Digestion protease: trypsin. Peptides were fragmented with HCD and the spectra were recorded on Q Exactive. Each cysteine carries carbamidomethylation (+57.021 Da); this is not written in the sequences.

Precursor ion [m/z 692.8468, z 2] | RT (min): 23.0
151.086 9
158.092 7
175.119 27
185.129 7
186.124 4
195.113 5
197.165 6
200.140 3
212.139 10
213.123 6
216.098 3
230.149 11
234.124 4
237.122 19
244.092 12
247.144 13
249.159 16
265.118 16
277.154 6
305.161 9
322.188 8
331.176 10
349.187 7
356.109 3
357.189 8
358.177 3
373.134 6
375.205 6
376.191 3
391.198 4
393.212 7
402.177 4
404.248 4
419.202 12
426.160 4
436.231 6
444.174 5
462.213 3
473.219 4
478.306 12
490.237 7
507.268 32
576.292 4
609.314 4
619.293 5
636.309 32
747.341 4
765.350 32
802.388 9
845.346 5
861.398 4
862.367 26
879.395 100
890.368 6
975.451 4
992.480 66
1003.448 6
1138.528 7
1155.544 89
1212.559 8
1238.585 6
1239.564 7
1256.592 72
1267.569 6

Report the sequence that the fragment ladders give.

Since the precursor at m/z 692.8468 has charge 2+, its neutral mass is 1383.679 Da.

y series read C-terminus first; origin at water plus a proton (19.018):
y1 175.119: +156.101 = R
y2 322.188: +147.069 = F
y3 436.231: +114.043 = N
y4 507.268: +71.037 = A
y5 636.309: +129.041 = E
y6 765.350: +129.041 = E
y7 879.395: +114.045 = N
y8 992.480: +113.085 = L/I
y9 1155.544: +163.064 = Y
y10 1256.592: +101.048 = T
Intact peptide (MH+) less the final y ion: 128.09 = K

b series | from N-terminus | start H+ (1.007):
b2 230.149: +229.142 = a mass that would fit K + T
b3 393.212: +163.063 = Y

Result: KTYINEEANFR, 1383.678 Da (calculated). These steps cannot tell L from I.

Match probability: 99%
Matched peaks: y1-NH3 158.092 | y1 175.119 | b2-H2O 212.139 | b2-NH3 213.123 | NE-CO internal 216.098 | b2 230.149 | TY-CO internal 237.122 | NE internal 244.092 | YI-CO internal 249.159 | TY internal 265.118 | YI internal 277.154 | y2-NH3 305.161 | y2 322.188 | NEE internal 373.134 | b3-H2O 375.205 | b3-NH3 376.191 | YIN internal 391.198 | b3 393.212 | y3-NH3 419.202 | y3 436.231 | NEEA internal 444.174 | y4-NH3 490.237 | y4 507.268 | y5 636.309 | y6-H2O 747.341 | y6 765.350 | b7-NH3 861.398 | y7-NH3 862.367 | y7 879.395 | y8-NH3 975.451 | y8 992.480 | y9 1155.544 | y10-H2O 1238.585 | y10-NH3 1239.564 | y10 1256.592